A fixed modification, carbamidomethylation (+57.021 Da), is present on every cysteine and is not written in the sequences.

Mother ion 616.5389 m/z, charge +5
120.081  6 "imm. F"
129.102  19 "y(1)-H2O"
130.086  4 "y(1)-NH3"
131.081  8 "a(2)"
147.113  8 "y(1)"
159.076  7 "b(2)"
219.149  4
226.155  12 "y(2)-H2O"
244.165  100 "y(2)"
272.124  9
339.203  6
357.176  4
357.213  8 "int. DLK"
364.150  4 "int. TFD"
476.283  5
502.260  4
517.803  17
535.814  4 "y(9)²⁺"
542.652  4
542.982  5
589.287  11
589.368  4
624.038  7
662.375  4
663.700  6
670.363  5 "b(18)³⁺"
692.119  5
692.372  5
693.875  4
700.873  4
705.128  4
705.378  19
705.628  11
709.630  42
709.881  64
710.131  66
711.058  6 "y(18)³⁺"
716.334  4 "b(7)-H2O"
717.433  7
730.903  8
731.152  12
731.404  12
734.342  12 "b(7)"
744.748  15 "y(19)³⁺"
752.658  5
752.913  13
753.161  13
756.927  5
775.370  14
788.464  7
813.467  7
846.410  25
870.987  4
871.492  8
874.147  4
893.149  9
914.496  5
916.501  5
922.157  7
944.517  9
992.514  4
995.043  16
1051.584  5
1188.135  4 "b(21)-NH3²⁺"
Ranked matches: {"ASSSKSWITFDLKNKEVSVKRVTQDPK": "90%"}
Formula: C136H224N38O43
Calculated mass: 3077.6509 Da
Precursor error: +2.3 ppm
Share of listed intensity explained: 31%
Cleavages seen: 7 of 26
Protein: T-cell surface glycoprotein CD4 (CD4, P01730)
Location: 245-271
Observed mass: 3077.658 Da

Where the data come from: Sample source (organism): Homo sapiens. Proteins were digested with trypsin. Fragmentation method: HCD.